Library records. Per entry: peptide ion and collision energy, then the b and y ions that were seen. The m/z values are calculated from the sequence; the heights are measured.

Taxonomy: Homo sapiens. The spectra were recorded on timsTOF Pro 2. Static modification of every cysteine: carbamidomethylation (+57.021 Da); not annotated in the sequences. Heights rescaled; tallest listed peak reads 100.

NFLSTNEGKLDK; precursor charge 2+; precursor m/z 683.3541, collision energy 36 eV
262.119 89 b2
375.203 58 b3
375.224 49 y3
560.340 43 y5
689.383 23 y6
803.426 36 y7
904.473 12 y8
991.484 61 b9
991.505 100 y9
1104.568 61 b10
1104.589 10 y10
1219.595 74 b11

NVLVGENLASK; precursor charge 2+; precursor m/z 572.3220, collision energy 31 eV
214.119 12 b2
327.203 37 b3
418.266 30 y4
426.271 30 b4
532.309 12 y5
661.352 100 y6
718.373 63 y7
817.441 87 y8
930.525 85 y9
1029.594 56 y10

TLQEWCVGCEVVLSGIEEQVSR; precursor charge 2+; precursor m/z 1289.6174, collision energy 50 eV
262.151 33 y2
361.219 45 y3
472.240 14 b4
489.278 72 y4
618.321 38 y5
658.320 57 b5
747.363 43 y6
818.350 38 b6
860.447 45 y7
917.419 100 b7
917.469 93 y8
974.440 39 b8
1004.501 30 y9
1117.585 64 y10
1216.653 52 y11
1315.722 38 y12
1362.582 68 b11
1444.764 14 y13
1461.650 30 b12
1574.734 16 b13
1604.795 14 y14
1661.816 64 y15